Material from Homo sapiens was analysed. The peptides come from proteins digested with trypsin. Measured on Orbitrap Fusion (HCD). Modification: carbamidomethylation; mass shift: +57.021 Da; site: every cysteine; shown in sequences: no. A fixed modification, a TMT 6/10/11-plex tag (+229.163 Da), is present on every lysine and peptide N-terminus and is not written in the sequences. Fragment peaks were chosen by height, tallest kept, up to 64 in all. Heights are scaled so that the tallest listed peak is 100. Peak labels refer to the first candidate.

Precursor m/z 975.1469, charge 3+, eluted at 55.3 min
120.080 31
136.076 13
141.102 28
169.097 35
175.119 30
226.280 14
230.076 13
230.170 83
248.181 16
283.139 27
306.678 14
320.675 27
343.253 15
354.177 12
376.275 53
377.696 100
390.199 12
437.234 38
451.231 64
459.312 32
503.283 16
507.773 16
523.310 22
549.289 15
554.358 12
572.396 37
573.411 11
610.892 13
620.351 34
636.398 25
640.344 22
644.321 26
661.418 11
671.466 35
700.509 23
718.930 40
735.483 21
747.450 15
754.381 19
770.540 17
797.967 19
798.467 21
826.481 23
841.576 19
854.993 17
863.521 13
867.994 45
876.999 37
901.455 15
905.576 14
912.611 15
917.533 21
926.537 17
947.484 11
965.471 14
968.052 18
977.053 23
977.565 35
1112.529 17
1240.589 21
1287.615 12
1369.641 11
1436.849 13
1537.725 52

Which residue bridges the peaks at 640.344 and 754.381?
The peaks are 114.037 apart, matching asparagine (N) with residue mass 114.043.

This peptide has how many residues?
It has 24 residues.

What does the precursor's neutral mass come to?
Evaluating 3 × (m/z − 1.00728) gives 2922.419 Da.

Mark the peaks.
175.119 [y1 +R], 620.351 [y5], 965.471 [y8 +TED], 1112.529 [y9 +F], 1240.589 [y11 +GA], 1369.641 [y12 +E], 1537.725 [y14 +PA], 390.199 [b1 +C], 503.283 [b2 +L], 640.344 [b3 +H], 320.675 [b3^2], 754.381 [b4 +N], 377.696 [b4^2], 901.455 [b5 +F], 451.231 [b5^2], 507.773 [b6^2 +L], 644.321 [b9^2 +TDG], 549.289 [b7-H2O^2], 120.080 [immonium F], 230.170 [tag ion]

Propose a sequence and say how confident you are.
CLHNFLTDGVPAEGAFTEDFQGLR
Confidence: almost certain, 99%

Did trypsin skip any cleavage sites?
No site was missed.